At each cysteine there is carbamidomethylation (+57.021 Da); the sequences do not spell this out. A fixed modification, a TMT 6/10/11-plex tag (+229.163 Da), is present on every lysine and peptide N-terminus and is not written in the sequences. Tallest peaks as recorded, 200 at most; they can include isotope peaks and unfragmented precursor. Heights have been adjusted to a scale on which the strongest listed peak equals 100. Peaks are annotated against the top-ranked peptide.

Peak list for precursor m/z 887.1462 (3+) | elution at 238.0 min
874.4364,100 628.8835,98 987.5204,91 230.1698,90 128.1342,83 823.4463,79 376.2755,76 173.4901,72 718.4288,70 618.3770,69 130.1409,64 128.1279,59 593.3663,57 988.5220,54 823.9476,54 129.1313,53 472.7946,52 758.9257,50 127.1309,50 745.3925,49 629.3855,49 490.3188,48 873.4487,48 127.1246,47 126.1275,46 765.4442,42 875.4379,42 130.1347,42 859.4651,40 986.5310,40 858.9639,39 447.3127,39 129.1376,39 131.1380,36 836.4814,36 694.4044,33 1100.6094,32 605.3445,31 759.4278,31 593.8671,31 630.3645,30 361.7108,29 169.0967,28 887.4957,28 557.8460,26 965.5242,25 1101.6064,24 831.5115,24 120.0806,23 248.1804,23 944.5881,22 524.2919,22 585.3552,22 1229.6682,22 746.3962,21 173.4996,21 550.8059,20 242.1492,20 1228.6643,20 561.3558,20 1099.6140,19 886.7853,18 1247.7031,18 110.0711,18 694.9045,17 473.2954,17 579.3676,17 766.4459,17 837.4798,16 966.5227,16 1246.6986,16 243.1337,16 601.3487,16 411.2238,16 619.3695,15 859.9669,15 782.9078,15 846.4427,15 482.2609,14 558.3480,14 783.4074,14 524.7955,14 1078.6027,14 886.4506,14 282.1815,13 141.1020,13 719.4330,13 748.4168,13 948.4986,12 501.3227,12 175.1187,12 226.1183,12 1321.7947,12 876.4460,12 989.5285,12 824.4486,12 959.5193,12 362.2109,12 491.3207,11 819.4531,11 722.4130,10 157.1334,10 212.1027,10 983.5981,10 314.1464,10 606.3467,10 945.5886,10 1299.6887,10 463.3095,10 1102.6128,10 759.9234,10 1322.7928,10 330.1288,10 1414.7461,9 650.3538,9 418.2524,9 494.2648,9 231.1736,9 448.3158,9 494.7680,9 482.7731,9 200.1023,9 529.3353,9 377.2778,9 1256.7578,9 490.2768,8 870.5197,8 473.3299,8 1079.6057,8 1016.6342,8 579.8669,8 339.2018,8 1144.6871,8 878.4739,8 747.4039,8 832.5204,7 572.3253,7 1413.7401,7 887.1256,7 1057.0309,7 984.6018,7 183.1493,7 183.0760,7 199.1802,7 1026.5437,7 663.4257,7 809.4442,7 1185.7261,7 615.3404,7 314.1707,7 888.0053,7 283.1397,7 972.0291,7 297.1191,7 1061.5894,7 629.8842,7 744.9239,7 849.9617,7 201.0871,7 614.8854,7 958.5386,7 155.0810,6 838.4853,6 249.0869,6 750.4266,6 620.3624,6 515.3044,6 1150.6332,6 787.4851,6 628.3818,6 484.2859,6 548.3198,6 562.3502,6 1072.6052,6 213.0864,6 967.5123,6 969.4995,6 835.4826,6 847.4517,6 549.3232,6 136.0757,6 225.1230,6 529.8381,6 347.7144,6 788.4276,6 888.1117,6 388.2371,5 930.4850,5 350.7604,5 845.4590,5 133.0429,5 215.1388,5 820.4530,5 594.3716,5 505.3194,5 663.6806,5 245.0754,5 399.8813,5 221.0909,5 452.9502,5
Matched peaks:
  376.2755 y(1) +K
  447.3127 y(2) +A
  561.3558 y(3) +N
  618.3770 y(4) +G
  765.4442 y(5) +F
  836.4814 y(6) +A
  965.5242 y(7) +E
  1078.6027 y(8) +L
  1246.6986 y(10) +PA
  388.2371 b(2) +GT
  501.3227 b(3) +L
  630.3645 b(4) +E
  745.3925 b(5) +D
  874.4364 b(6) +Q[Deamidated]
  987.5204 b(7) +I
  1100.6094 b(8) +I
  1228.6643 b(9) +Q
  1299.6887 b(10) +A
  1413.7401 b(11) +N
  601.3487 y(4)-NH3
  748.4168 y(5)-NH3
  819.4531 y(6)-NH3
  948.4986 y(7)-NH3
  1061.5894 y(8)-NH3
  1229.6682 y(10)-NH3
  615.3404 y(10)-NH3^2+
  1414.7461 y(12)-NH3
  969.4995 b(7)-H2O
  473.3299 a(3)
  846.4427 a(6)
  959.5193 a(7)
  1072.6052 a(8)
  282.1815 internal-PAL
  283.1397 internal-ANP
  314.1464 internal-QAN
  314.1707 internal-ALE
  411.2238 internal-PALE
  482.2609 internal-PALEA
  120.0806 imm(F)
  230.1698 tag ion
  126.1275 reporter
  127.1246 reporter
  127.1309 reporter
  128.1279 reporter
  128.1342 reporter
  129.1313 reporter
  129.1376 reporter
  130.1347 reporter
  130.1409 reporter
  131.1380 reporter
  231.1736 tag ion isotope
  377.2778 y(1) isotope
  448.3158 y(2) isotope
  746.3962 b(5) isotope
  747.4039 b(5) 2nd isotope
  766.4459 y(5) isotope
  820.4530 y(6)-NH3 isotope
  837.4798 y(6) isotope
  838.4853 y(6) 2nd isotope
  847.4517 a(6) isotope
  875.4379 b(6) isotope
  876.4460 b(6) 2nd isotope
  966.5227 y(7) isotope
  988.5220 b(7) isotope
  989.5285 b(7) 2nd isotope
  1079.6057 y(8) isotope
  1101.6064 b(8) isotope
  1102.6128 b(8) 2nd isotope
  1247.7031 y(10) isotope
ID: GTLEDQ[Deamidated]IIQANPALEAFGNAK, 0.95
Theoretical neutral mass: 2658.4270 Da
Precursor mass error: -3.9 ppm
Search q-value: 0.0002
Precursor neutral mass: 2658.417 Da
Order not fixed by the main ion series: G1-T2, P12-A13

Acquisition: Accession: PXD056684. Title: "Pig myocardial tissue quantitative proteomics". The sample was obtained from Sus scrofa domesticus. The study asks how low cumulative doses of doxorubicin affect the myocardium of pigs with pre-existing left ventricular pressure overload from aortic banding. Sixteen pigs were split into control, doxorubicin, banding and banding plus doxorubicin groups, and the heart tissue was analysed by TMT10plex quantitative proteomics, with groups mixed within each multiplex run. For digestion, trypsin was used. MS instrument: Orbitrap Fusion | fragmentation: HCD.